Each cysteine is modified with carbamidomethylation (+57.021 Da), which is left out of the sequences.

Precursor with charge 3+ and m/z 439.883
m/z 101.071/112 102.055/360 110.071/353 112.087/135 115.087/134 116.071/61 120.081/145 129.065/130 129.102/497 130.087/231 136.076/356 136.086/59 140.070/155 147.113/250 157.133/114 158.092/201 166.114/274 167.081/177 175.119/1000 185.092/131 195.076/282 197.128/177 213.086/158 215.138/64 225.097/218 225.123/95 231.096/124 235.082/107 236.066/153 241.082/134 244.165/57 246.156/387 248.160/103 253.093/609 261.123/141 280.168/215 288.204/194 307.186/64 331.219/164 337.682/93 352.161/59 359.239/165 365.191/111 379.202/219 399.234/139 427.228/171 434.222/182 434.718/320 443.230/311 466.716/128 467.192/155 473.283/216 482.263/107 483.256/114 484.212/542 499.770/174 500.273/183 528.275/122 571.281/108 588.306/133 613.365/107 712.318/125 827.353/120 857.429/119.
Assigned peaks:
y1	175.12
y2	246.16
y3	359.24
y4	473.28
y5	588.31
b2	231.10
y1-17	158.09
y5-17	571.28
b2-18	213.09
b4-18	484.21
b6-18	712.32
b7-18	827.35
a1	102.06
immonium R-17	112.09
What it could be:
- ETDRIDDNLAR - 99%
Formula: C52H88N18O22; Matched intensity: 30%; Bond coverage: 6 of 10; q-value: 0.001; Source protein: t-SNARE coiled-coil homology domain-containing protein (PTTT1_LOCUS22175, A0A8J9X4N2); Location: 177-187; Taxon: Phaeodactylum tricornutum

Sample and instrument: organism=Phaeodactylum tricornutum. The sample: strain: Pt1 CCMP2561; material: cells; time: 7 days. enzyme=trypsin. Which instrument and fragmentation? Q Exactive HF and HCD.